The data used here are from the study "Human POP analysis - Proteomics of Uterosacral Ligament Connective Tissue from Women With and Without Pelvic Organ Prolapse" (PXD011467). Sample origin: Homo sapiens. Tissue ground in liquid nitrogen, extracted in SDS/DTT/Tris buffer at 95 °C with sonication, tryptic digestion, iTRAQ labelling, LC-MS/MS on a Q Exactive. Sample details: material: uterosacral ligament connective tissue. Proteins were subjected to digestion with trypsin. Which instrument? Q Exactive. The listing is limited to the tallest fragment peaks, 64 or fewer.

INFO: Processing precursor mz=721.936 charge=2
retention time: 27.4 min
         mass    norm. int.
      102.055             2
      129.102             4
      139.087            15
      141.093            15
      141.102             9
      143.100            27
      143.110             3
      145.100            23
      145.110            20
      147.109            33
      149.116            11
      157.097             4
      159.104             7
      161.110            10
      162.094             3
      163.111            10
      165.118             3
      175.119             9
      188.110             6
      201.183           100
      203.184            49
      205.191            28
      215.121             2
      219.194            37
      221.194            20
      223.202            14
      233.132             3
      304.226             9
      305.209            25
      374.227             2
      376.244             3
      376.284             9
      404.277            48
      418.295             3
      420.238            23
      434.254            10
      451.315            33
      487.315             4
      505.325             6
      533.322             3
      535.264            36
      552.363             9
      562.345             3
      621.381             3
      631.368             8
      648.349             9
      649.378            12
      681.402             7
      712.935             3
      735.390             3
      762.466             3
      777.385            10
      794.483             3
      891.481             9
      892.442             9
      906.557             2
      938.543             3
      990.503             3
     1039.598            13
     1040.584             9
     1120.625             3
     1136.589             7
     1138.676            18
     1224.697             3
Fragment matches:
m/z 451.315: y1
m/z 552.363: y2
m/z 681.402: y3
m/z 794.483: y4
m/z 938.543: y6
m/z 404.277: b1
m/z 505.325: b2
m/z 562.345: b3
m/z 649.378: b4
m/z 762.466: b5
m/z 487.315: b2-18
m/z 631.368: b4-18
m/z 376.284: a1
m/z 621.381: a4
m/z 712.935: precursor-18^2
m/z 102.055: imm E
m/z 305.209: whole tag
Assignment: [iTRAQ8plex]-VTGSLETK[iTRAQ8plex] - 99%
Explained intensity: 22% | Bond coverage: 7 of 7 | Protein: Non-selective voltage-gated ion channel VDAC1 (VDAC1, P21796) | Position in protein: 54-61 | Taxon: Homo sapiens | Order not fixed by the main ion series: none